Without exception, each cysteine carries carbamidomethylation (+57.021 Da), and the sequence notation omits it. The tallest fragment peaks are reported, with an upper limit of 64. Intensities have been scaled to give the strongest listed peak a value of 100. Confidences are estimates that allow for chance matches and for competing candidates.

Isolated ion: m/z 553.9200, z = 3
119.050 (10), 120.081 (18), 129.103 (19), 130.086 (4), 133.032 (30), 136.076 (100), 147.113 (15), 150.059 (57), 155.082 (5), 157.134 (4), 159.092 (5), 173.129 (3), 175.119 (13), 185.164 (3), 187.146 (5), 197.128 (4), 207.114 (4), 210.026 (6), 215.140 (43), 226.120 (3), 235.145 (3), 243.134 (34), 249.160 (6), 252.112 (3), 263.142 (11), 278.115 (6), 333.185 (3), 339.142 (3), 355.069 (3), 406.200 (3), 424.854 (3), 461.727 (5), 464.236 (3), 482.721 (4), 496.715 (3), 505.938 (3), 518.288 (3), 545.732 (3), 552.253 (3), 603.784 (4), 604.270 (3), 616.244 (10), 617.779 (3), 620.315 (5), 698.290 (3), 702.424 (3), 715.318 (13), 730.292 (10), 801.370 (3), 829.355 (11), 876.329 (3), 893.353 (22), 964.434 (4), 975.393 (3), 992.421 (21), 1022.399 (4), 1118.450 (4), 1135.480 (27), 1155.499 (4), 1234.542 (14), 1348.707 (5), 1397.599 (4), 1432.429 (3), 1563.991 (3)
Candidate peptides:
- LEYNYNSHNVYIM (99%)
Molecular formula: C75H106N18O23S | Intensity explained: 48% | Bonds covered: 6 of 12 | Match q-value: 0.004 | Protein match: Green fluorescent protein (GFP, P42212) | Position in protein: 141-153 | Residues the ladder does not order: L1-E2, N4-N9
Assigned peaks: y1 at 150.059, y2 at 263.142, b2 at 243.134, b3 at 406.200, b9 at 1135.480, b10 at 1234.542, b10++ at 617.779, b11 at 1397.599, b9-NH3 at 1118.450, a2 at 215.140, internal YN at 278.115, internal NSH at 339.142, Imm-Y at 136.076

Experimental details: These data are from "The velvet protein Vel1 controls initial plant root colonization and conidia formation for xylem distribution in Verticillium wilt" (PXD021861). Sample: Verticillium dahliae JR2. Proteins were subjected to digestion with trypsin. Recorded on Q Exactive HF. Processing: isotope clusters collapsed and converted to charge 1; other peaks left as measured.